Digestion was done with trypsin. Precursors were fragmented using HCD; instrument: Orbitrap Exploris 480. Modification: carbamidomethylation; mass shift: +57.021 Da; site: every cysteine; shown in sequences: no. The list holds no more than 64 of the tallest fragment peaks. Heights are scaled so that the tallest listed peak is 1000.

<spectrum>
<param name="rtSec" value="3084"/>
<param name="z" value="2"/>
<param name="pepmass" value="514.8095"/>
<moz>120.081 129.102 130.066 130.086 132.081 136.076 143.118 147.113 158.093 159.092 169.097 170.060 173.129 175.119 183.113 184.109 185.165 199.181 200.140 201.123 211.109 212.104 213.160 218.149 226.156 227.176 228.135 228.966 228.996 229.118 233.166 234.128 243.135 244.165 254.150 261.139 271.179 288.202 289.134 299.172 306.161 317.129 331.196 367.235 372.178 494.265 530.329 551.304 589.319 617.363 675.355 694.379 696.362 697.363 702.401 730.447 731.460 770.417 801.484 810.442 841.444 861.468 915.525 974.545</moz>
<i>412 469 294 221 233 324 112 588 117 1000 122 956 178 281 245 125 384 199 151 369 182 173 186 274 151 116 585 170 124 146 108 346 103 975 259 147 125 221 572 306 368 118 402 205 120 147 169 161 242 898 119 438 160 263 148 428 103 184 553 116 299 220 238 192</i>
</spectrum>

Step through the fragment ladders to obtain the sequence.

At charge 2+, a precursor m/z of 514.8095 gives a neutral mass of 1027.604 Da.

The y series is read from the C-terminus and starts from water plus a proton (19.018):
y1 175.119: +156.101 = R
y2 288.202: +113.083 = L/I
y4 530.329: +242.127 = a gap that may be E + L/I, or K + N (this step gives no order)
y5 617.363: +87.034 = S
y6 730.447: +113.084 = L/I
y7 801.484: +71.037 = A
y8 915.525: +114.041 = N
Last y ion to MH+: 113.09 = L/I

b series, N-terminal residue first, counted from a proton (1.007):
b2 228.135: +227.128 = a gap that may be A + R, or L/I + N, or Q + V (this step gives no order)
b3 299.172: +71.037 = A

Result: LNALS[242.127]LR, incomplete where a mass is shown. I and L are not distinguished.

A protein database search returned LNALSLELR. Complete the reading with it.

Gap 242.127 -> LE (242.127)
Calculated mass 1027.603 Da; observed 1027.604 Da.

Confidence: very high
Peak identities:
175.12  y1 +R
288.20  y2 +L
530.33  y4 +LE
617.36  y5 +S
730.45  y6 +L
801.48  y7 +A
915.53  y8 +N
228.14  b2 +LN
299.17  b3 +A
158.09  y1-NH3
211.11  b2-NH3
200.14  a2
271.18  a3
Looks chimeric with: WFSIYSPK, charge 2, m/z 514.27; its peaks: y1 147.11, y2 244.17, y3 331.20, y4 494.27, y6 694.38, y7 841.44